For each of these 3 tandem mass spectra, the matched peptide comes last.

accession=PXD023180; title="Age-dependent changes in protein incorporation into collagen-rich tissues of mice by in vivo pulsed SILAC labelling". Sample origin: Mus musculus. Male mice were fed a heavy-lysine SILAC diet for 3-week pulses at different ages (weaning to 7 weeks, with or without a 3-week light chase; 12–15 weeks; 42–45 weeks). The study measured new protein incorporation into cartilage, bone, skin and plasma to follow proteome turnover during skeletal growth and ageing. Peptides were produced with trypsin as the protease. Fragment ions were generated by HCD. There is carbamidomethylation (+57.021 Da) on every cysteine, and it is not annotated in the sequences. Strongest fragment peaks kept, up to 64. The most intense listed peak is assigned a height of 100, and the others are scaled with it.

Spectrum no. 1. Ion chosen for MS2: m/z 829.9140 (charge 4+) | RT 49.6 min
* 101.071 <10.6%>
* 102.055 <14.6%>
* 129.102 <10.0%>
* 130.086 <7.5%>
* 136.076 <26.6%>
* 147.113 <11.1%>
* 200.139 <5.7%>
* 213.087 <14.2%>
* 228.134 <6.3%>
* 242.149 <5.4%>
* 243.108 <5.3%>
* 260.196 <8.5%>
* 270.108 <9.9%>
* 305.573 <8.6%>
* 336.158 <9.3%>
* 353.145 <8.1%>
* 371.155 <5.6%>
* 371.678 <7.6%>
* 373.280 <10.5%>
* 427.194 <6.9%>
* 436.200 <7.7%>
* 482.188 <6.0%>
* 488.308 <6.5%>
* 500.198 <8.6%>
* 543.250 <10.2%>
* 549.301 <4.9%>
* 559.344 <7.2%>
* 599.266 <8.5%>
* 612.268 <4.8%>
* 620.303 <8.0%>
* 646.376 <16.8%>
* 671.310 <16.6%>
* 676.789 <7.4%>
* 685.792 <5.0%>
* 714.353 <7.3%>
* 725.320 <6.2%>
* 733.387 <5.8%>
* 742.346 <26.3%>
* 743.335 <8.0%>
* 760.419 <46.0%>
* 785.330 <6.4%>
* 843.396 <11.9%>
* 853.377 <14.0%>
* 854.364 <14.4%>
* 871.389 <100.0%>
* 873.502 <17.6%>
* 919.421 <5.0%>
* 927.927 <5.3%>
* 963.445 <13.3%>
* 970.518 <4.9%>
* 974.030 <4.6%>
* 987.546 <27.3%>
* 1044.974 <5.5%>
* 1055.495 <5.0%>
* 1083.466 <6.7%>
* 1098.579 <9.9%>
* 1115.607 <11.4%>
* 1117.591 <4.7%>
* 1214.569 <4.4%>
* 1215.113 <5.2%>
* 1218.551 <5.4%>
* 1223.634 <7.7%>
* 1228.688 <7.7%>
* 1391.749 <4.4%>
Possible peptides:
1) QREEQAEPDGTEVADKAAYLQNLNSADLLK	near certain, 99%
Intensity explained: 90%; Neutral mass: 3315.627 Da
Peak identities: 147.113 = y_1 +K; 260.196 = y_2 +L; 373.280 = y_3 +L; 488.308 = y_4 +D; 559.344 = y_5 +A; 646.376 = y_6 +S; 760.419 = y_7 +N; 873.502 = y_8 +L; 987.546 = y_9 +N; 1115.607 = y_10 +Q; 1228.688 = y_11 +L; 1391.749 = y_12 +Y; 974.030 = y_18++; 1117.591 = y_21++ +GTE; 1223.634 = y_23++ +PD; 543.250 = b_4; 671.310 = b_5 +Q; 336.158 = b_5++; 742.346 = b_6 +A; 371.678 = b_6++; 871.389 = b_7 +E; 436.200 = b_7++; 1083.466 = b_9 +PD; 685.792 = b_12++ +GTE; 927.927 = b_17++; 963.445 = b_18++ +A; 1044.974 = b_19++ +Y; 129.102 = y_1-H2O; 130.086 = y_1-NH3; 970.518 = y_9-NH3; 1098.579 = y_10-NH3; 549.301 = y_10-H2O++; 1215.113 = y_23-NH3++; 725.320 = b_6-NH3; 853.377 = b_7-H2O; 854.364 = b_7-NH3; 427.194 = b_7-H2O++; 612.268 = b_11-H2O++; 676.789 = b_12-H2O++; 101.071 = a_1; 714.353 = a_6; 843.396 = a_7; 200.139 = KA internal; 213.087 = PD internal; 228.134 = NL internal; 242.149 = LQ internal; 243.108 = QN internal; 270.108 = PDG internal; 371.155 = PDGT internal; 500.198 = PDGTE internal; 599.266 = PDGTEV internal; 102.055 = E immonium; 136.076 = Y immonium

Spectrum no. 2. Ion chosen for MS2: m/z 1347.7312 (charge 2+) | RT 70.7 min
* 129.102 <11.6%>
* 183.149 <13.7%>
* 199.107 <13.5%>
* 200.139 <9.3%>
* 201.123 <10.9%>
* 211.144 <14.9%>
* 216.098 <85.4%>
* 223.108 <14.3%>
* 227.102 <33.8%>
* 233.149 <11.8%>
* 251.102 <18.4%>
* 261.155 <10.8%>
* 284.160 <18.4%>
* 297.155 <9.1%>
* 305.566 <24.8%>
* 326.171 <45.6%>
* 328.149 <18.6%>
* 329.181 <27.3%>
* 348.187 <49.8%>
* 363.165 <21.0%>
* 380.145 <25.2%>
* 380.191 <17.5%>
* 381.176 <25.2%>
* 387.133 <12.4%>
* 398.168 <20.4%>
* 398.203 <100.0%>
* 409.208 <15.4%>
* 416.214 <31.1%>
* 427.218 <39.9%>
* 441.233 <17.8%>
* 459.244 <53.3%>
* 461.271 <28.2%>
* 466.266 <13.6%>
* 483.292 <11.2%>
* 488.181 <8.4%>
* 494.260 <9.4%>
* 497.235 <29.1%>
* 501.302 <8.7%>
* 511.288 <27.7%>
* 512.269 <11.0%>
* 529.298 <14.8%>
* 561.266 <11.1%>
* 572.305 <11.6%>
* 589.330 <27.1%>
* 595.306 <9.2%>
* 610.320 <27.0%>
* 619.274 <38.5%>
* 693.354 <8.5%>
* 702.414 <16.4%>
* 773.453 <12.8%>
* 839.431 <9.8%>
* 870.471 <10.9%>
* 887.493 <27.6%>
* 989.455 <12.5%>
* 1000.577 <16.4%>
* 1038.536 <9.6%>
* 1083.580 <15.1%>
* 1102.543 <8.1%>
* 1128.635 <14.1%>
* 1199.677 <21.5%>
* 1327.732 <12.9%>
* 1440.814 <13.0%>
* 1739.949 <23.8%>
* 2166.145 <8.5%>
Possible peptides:
1) TNISLPLDTPAMLQAQINALQISNK	near certain, 99%
Intensity explained: 58%; Neutral mass: 2693.448 Da
Peak identities: 261.155 = y_2 +NK; 348.187 = y_3 +S; 461.271 = y_4 +I; 589.330 = y_5 +Q; 702.414 = y_6 +L; 773.453 = y_7 +A; 887.493 = y_8 +N; 1000.577 = y_9 +I; 1128.635 = y_10 +Q; 1199.677 = y_11 +A; 1327.732 = y_12 +Q; 1440.814 = y_13 +L; 1739.949 = y_16 +PAM; 870.471 = y_16++; 2166.145 = y_20; 1083.580 = y_20++; 216.098 = b_2 +TN; 329.181 = b_3 +I; 416.214 = b_4 +S; 529.298 = b_5 +L; 129.102 = y_1-H2O; 572.305 = y_5-NH3; 398.203 = b_4-H2O; 511.288 = b_5-H2O; 512.269 = b_5-NH3; 501.302 = a_5; 183.149 = LP-CO internal; 199.107 = TP internal; 201.123 = IS internal; 211.144 = LP internal; 326.171 = PLD internal; 427.218 = PLDT internal; 595.306 = PLDTPA internal

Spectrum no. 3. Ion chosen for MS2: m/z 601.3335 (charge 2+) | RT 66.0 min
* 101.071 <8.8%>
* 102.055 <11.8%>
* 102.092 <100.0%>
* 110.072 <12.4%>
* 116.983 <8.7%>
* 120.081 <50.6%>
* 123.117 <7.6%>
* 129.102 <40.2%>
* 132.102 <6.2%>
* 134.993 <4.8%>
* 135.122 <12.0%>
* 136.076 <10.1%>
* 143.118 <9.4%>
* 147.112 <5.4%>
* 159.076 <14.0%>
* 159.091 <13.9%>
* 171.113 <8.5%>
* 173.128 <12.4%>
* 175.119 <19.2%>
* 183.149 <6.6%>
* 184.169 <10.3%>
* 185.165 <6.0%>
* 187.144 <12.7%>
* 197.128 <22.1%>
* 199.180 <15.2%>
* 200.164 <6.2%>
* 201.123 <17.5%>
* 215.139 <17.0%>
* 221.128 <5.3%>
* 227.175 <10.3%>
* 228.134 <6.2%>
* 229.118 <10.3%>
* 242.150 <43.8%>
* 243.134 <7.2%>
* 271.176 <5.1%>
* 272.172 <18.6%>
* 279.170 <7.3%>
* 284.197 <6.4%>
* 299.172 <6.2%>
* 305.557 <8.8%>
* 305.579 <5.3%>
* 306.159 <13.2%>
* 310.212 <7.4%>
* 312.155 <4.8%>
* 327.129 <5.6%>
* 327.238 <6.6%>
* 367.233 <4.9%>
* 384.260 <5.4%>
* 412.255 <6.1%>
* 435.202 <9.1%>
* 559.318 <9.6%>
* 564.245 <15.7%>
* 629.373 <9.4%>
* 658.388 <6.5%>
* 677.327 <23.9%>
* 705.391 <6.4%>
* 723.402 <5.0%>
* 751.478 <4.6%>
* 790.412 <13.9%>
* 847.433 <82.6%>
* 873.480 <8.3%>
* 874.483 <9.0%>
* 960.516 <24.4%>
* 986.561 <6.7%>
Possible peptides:
1) AGLLGLLEEMR	near certain, 99%
Intensity explained: 32%; Neutral mass: 1200.652 Da
Peak identities: 175.119 = y_1 +R; 306.159 = y_2 +M; 435.202 = y_3 +E; 564.245 = y_4 +E; 677.327 = y_5 +L; 790.412 = y_6 +L; 847.433 = y_7 +G; 960.516 = y_8 +L; 242.150 = b_3 +AGL; 412.255 = b_5 +LG; 101.071 = a_2; 384.260 = a_5; 284.197 = GLL internal; 102.055 = E immonium